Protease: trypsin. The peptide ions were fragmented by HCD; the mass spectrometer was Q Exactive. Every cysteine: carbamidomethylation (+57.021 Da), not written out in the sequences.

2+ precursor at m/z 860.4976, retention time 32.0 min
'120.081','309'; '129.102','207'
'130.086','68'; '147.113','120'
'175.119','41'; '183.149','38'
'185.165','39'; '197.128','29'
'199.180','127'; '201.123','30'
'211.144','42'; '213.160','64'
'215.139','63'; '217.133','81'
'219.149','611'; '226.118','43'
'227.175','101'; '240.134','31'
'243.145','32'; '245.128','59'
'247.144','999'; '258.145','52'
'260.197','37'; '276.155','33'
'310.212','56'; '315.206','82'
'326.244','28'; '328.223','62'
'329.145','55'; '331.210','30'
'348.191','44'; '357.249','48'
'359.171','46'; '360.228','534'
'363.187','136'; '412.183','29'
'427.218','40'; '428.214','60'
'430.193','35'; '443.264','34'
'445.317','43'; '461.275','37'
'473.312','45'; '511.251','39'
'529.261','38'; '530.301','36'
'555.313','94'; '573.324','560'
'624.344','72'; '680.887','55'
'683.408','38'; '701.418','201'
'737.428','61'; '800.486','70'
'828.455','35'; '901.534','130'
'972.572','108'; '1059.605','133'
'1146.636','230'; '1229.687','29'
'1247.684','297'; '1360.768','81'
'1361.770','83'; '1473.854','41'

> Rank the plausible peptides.
* FVLLTSSATVKPLSEK | 0.99

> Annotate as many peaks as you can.
m/z 147.113: y1
m/z 276.155: y2
m/z 363.187: y3
m/z 573.324: y5
m/z 701.418: y6
m/z 800.486: y7
m/z 901.534: y8
m/z 972.572: y9
m/z 1059.605: y10
m/z 530.301: y10^2
m/z 1146.636: y11
m/z 1247.684: y12
m/z 624.344: y12^2
m/z 1360.768: y13
m/z 680.887: y13^2
m/z 1473.854: y14
m/z 737.428: y14^2
m/z 247.144: b2
m/z 360.228: b3
m/z 473.312: b4
m/z 129.102: y1-18
m/z 130.086: y1-17
m/z 258.145: y2-18
m/z 555.313: y5-18
m/z 683.408: y6-18
m/z 219.149: a2
m/z 445.317: a4
m/z 183.149: internal PL-28
m/z 185.165: internal VL-28
m/z 197.128: internal LT-18
m/z 199.180: internal LL-28
m/z 201.123: internal TV
m/z 211.144: internal PL
m/z 213.160: internal VL
m/z 215.139: internal LT
m/z 227.175: internal LL
m/z 310.212: internal LLT-18
m/z 326.244: internal VLL
m/z 328.223: internal LLT
m/z 427.218: internal PLSE
m/z 120.081: imm F
m/z 1361.770: y13 13C

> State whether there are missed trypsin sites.
Count: 0.

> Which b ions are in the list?
b2, b3 and b4.

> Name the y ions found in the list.
y1, y2, y3, y5, y6, y7, y8, y9, y10, y11, y12, y13 and y14.

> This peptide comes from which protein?
Isoleucine--tRNA ligase (ileS, B6EMY6), residues 876 to 891.